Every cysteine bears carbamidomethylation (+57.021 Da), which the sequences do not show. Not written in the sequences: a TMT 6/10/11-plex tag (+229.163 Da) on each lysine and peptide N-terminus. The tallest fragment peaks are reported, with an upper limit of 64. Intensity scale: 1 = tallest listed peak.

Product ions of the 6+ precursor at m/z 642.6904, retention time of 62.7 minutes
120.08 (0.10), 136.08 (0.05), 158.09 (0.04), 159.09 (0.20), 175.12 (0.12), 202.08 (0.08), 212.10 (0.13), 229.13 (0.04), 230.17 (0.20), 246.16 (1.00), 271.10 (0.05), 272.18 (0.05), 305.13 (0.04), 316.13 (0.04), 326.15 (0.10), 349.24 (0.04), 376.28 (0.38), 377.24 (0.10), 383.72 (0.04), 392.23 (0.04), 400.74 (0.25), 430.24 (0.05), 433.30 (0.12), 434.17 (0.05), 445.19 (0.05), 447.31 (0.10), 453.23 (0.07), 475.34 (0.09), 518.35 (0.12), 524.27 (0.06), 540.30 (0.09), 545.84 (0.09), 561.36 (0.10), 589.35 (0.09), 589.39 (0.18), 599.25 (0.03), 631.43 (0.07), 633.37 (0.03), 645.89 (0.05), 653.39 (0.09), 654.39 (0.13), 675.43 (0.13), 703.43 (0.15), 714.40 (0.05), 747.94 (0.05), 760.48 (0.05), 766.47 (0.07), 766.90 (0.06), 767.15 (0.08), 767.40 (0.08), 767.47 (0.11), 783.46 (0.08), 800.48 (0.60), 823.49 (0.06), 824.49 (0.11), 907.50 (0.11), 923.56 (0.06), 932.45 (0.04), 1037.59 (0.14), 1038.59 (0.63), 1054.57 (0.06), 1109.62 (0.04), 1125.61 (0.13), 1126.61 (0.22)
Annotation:
376.28: y1
433.30: y2
561.36: y3
545.84: b5^2+
589.35: b6^2+
645.89: b7^2+
747.94: b9^2+
120.08: imm(F)
230.17: whole tag
Proposed sequence: KFIQDSIFGLCPHMTEDNKDLIQGK - strong, 90%
Modifications: only the fixed ones
Molecular formula: C161[13C]16H284N38[15N]4O48S2
Matched intensity: 15%
Protein match: Protein disulfide-isomerase A3 (Pdia3, P27773)
Protein positions: 234-258
Protein's organism: Mus musculus
Order not fixed by the main ion series: K1-D5, F8-G9, L10-I22
Probable second peptide in the scan: FYLLGVDAR (2+), giving y1 175.12, y2 246.16, b2 540.30, b3 653.39, b4 766.47, b5 823.49, b7 1037.59

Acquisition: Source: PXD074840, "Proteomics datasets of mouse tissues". Sampled organism(s): Mus musculus. The digesting enzyme was trypsin. These are HCD spectra acquired on Orbitrap Exploris 240.